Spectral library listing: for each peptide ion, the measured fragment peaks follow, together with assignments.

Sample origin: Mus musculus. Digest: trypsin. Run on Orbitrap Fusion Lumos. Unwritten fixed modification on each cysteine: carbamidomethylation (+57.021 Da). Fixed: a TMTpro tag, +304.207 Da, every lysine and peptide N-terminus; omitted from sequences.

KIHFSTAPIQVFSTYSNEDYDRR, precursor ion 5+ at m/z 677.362
mz:101.071, intensity:262, id:imm Q
mz:110.072, intensity:710, id:imm H
mz:116.071, intensity:104
mz:120.081, intensity:999, id:imm F
mz:136.076, intensity:308, id:imm Y
mz:155.082, intensity:126
mz:175.120, intensity:506, id:y1
mz:183.116, intensity:101
mz:183.150, intensity:440, id:int(PI-CO)
mz:200.140, intensity:156
mz:211.145, intensity:155, id:int(PI)
mz:230.171, intensity:245
mz:305.216, intensity:147, id:cleaved tag
mz:318.146, intensity:104
mz:320.561, intensity:157
mz:323.226, intensity:181
mz:329.893, intensity:275, id:b3+++
mz:331.222, intensity:416, id:y2
mz:339.205, intensity:234, id:int(PIQ)
mz:369.264, intensity:161, id:b1++
mz:378.916, intensity:150, id:b4+++
mz:401.923, intensity:204
mz:407.927, intensity:200, id:b5+++
mz:418.300, intensity:100
mz:425.807, intensity:445, id:b2++
mz:429.603, intensity:424
mz:435.606, intensity:518
mz:441.611, intensity:134, id:b6+++
mz:451.324, intensity:390
mz:459.286, intensity:253
mz:465.289, intensity:128, id:b7+++
mz:480.339, intensity:151
mz:494.336, intensity:886, id:b3++
mz:508.345, intensity:216
mz:549.349, intensity:115
mz:553.873, intensity:124
mz:567.871, intensity:230, id:b4++
mz:609.312, intensity:139, id:y4
mz:611.390, intensity:198, id:b5++
mz:621.429, intensity:140
mz:623.816, intensity:156
mz:639.902, intensity:111
mz:647.915, intensity:103
mz:648.412, intensity:234
mz:652.905, intensity:358, id:b6-H2O++
mz:659.786, intensity:156, id:y10++
mz:661.911, intensity:325, id:b6++
mz:675.415, intensity:135
mz:683.434, intensity:179
mz:688.425, intensity:387, id:b7-H2O++
mz:697.430, intensity:808, id:b7++
mz:703.304, intensity:431, id:y11++
mz:776.841, intensity:593, id:y12++
mz:802.500, intensity:203, id:b9++
mz:826.372, intensity:383, id:y13++
mz:881.894, intensity:325, id:y14-NH3++
mz:890.405, intensity:347, id:y14++
mz:946.941, intensity:108, id:y15++
mz:958.521, intensity:148
mz:995.471, intensity:167, id:y16++
mz:1037.425, intensity:143, id:y8-NH3
mz:1086.572, intensity:98
mz:1198.705, intensity:156
mz:1256.692, intensity:105, id:b17-H2O++
Certainty: 99%

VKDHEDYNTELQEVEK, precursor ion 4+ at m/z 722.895
mz:101.071, intensity:188, id:imm Q
mz:102.056, intensity:165, id:imm E
mz:110.072, intensity:121, id:imm H
mz:183.113, intensity:66
mz:201.125, intensity:113
mz:230.171, intensity:228
mz:241.083, intensity:101
mz:258.110, intensity:98, id:int(QE)
mz:281.680, intensity:72, id:y2-H2O++
mz:305.217, intensity:128, id:cleaved tag
mz:388.290, intensity:109
mz:404.283, intensity:85, id:b1
mz:406.578, intensity:183, id:b5+++
mz:444.920, intensity:761, id:b6+++
mz:451.322, intensity:735, id:y1
mz:456.917, intensity:114
mz:476.313, intensity:268, id:b3++
mz:489.945, intensity:235
mz:499.276, intensity:159, id:b7+++
mz:527.960, intensity:110
mz:531.291, intensity:85
mz:537.289, intensity:439, id:b8+++
mz:544.843, intensity:217, id:b4++
mz:550.631, intensity:90
mz:555.971, intensity:77
mz:556.303, intensity:104
mz:558.962, intensity:133
mz:561.642, intensity:68
mz:562.356, intensity:141, id:y2-H2O
mz:564.969, intensity:619
mz:570.969, intensity:179, id:b9+++
mz:579.367, intensity:88
mz:580.366, intensity:999, id:y2
mz:587.834, intensity:73
mz:598.975, intensity:73
mz:607.985, intensity:201
mz:609.367, intensity:207, id:b5++
mz:613.987, intensity:162, id:b10+++
mz:653.386, intensity:78
mz:666.877, intensity:710, id:b6++
mz:679.434, intensity:531, id:y3
mz:684.874, intensity:103
mz:704.400, intensity:89
mz:748.411, intensity:272, id:b7++
mz:750.434, intensity:165
mz:790.464, intensity:74, id:y4-H2O
mz:791.446, intensity:84, id:y4-NH3
mz:805.425, intensity:354, id:b8++
mz:808.470, intensity:280, id:y4
mz:834.440, intensity:73
mz:846.952, intensity:155, id:b9-H2O++
mz:855.959, intensity:83, id:b9++
mz:906.488, intensity:103
mz:911.473, intensity:198, id:b10-H2O++
mz:911.963, intensity:87, id:b10-NH3++
mz:919.503, intensity:65, id:y5-NH3
mz:920.479, intensity:478, id:b10++
mz:951.615, intensity:82, id:b3
mz:977.024, intensity:161, id:b11++
mz:1176.629, intensity:71
mz:1177.653, intensity:73
mz:1288.750, intensity:94
mz:1289.729, intensity:119
mz:1454.757, intensity:67
Certainty: 99%